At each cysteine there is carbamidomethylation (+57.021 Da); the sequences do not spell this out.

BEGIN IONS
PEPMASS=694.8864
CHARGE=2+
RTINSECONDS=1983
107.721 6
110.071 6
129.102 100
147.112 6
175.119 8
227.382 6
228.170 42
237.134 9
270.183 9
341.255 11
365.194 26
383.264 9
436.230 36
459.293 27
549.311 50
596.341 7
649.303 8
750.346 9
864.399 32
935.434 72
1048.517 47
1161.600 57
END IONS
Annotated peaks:
| m/z | ion |
|---|---|
| 175.119 | y1+ +R |
| 649.303 | y5+ |
| 864.399 | y7+ +NT |
| 935.434 | y8+ +A |
| 1048.517 | y9+ +I |
| 1161.600 | y10+ +L |
| 228.170 | b2+ +VK |
| 341.255 | b3+ +L |
Hits:
1. VKLIANTLCNSR (0.99)
Chemical formula: C58H105N19O18S
Cleavages seen: 6 of 11
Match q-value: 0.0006
Protein match: Factor VII-activating protease (HABP2, Q14520)
Precursor neutral mass: 1387.758 Da
Residues the ladder does not order: V1-K2, N6-T7, L8-S11

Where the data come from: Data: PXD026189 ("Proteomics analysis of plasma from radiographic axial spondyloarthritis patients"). Taxon: Homo sapiens. Conditions of this sample: material: depleted plasma; treatment: adalimumab; clinical group: axial spondyloarthritis, responder. The enzyme used for digestion was trypsin. Analysis was carried out on Q Exactive HF.